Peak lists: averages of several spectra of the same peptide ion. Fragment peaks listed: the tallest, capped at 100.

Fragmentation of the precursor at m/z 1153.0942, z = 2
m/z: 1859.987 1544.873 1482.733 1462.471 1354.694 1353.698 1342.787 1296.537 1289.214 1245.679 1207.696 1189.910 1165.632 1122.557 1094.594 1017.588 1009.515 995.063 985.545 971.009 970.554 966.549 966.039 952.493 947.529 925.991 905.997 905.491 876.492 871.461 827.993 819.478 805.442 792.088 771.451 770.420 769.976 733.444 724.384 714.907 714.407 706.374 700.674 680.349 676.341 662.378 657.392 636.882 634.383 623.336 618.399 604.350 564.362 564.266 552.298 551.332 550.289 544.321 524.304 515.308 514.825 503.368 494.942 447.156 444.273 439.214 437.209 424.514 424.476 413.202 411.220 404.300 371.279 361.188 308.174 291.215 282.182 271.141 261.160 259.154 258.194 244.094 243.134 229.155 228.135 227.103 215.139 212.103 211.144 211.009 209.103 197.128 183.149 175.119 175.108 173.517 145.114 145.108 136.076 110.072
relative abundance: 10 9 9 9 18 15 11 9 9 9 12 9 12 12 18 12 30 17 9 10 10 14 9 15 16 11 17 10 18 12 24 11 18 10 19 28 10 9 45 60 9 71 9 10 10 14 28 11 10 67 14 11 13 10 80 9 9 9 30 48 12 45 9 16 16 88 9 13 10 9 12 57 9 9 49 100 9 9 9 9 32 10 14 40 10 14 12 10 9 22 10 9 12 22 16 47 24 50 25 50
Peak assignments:
- imm Y, 136.076
- tag ion, 145.108
- y1, 291.215
- b1, 308.174
- y2, 404.300
- a2, 411.220
- b2, 439.214
- y3, 503.368
- a3, 524.304
- b3, 552.298
- y4, 618.399
- b4, 623.336
- b5-H2O, 706.374
- b5, 724.384
- b6-H2O, 805.442
- y6, 819.478
- y7, 876.492
- y8, 947.529
- b7, 952.493
- b8, 1009.515
- y9, 1094.594
- y10, 1165.632
- y12, 1353.698
- y12 13C, 1354.694
- y13, 1482.733
Candidate sequences:
  [iTRAQ4plex]-YMIATVEGMAFAGSNDVLK[iTRAQ4plex] [0.99]
PTMs: an iTRAQ 4-plex tag on the N-terminus and an iTRAQ 4-plex tag on K19
Elemental formula: C97[13C]6H165N23[15N]2O30S2
Matched intensity: 45%
Cleavages seen: 17 of 18
Order not fixed by the main ion series: S14-N15

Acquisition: The sample material stems from Plasmodium falciparum. Fragmentation by HCD.